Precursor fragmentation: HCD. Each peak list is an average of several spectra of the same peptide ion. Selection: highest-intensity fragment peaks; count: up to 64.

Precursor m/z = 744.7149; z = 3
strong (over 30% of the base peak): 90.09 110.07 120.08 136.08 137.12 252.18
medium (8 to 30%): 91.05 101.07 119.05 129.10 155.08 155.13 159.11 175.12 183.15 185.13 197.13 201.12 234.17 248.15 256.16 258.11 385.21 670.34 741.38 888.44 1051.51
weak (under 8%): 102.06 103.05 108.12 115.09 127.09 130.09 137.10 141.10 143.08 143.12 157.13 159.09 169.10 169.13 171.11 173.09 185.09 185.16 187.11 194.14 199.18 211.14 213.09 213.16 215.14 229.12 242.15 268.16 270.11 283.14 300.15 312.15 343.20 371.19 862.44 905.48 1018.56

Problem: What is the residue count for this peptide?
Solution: It contains 20 residues.

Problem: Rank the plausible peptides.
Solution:
1) SVGK(+8)LEPGELYYFAGIDEAR(+10)	near certain

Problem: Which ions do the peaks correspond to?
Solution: 185.13 [y1], 256.16 [y2], 385.21 [y3], 670.34 [y6], 741.38 [y7], 371.19 [y7(2+)], 888.44 [y8], 1051.51 [y9], 187.11 [b2], 905.48 [b9], 1018.56 [b10], 169.10 [b2-18], 159.11 [a2], 242.15 [int(AGI)], 300.15 [int(GEL)], 102.06 [Imm-E], 120.08 [Imm-F], 136.08 [Imm-Y]

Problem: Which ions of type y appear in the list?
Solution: y1, y2, y3, y6, y7, y8 and y9.

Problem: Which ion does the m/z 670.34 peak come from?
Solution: The ion observed at m/z 670.34 is y6. It represents the last 6 residues (GIDEAR), charge 1+.

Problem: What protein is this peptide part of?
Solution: 3-hydroxyacyl-[acyl-carrier-protein] dehydratase FabZ (fabZ, P0A6Q6), residues 81 to 100.